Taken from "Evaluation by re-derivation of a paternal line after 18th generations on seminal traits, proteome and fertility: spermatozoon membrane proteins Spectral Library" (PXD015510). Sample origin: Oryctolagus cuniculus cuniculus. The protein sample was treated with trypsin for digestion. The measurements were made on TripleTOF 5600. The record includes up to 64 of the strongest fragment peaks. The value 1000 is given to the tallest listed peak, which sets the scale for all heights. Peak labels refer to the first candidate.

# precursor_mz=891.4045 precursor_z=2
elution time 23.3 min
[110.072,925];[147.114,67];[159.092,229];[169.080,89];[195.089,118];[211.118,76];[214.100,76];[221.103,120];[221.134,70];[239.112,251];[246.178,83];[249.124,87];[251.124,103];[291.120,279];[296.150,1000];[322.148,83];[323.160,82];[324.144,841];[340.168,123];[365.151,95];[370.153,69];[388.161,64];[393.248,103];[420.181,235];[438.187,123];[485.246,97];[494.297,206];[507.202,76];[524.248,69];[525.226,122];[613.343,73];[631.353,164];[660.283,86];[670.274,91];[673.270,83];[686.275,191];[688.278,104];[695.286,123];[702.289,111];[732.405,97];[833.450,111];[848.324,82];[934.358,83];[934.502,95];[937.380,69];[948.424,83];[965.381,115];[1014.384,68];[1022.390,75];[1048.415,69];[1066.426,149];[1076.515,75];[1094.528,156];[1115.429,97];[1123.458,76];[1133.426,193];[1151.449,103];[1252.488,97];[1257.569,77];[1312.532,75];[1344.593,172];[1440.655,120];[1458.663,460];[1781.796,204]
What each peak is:
* 110.072 = imm. H
* 147.114 = y1
* 159.092 = imm. W
* 211.118 = int TH-CO
* 221.103 = int TH-H2O
* 239.112 = int TH
* 246.178 = y2
* 249.124 = int TF
* 296.150 = a2
* 324.144 = b2
* 388.161 = int WNS
* 393.248 = y3
* 420.181 = b3-H2O
* 438.187 = b3
* 485.246 = int HTFV
* 494.297 = y4
* 507.202 = b4-H2O
* 525.226 = b4
* 613.343 = y5-H2O
* 631.353 = y5
* 660.283 = a5
* 670.274 = b5-H2O
* 686.275 = b11-H2O++
* 688.278 = b5
* 695.286 = b11++
* 732.405 = y6
* 833.450 = y7
* 848.324 = b6
* 934.502 = y8
* 1076.515 = y9-H2O
* 1094.528 = y9
* 1123.458 = a9
* 1133.426 = b9-H2O
* 1151.449 = b9
* 1257.569 = y10
* 1440.655 = y12-H2O
* 1458.663 = y12
* 1781.796 = p
Putative peptide: HWNSYC(cam)TTTHTFVK, 99%
Mods: carbamidomethylation on C6
Formula: C80H112N22O23S
Calculated monoisotopic mass: 1780.7991 Da
Matched intensity: 74%
Backbone bonds with an ion: 12 of 13
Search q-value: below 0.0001
From protein: Beta-nerve growth factor (NGF, A0A384V8Y9)
Order not fixed by the main ion series: H1-W2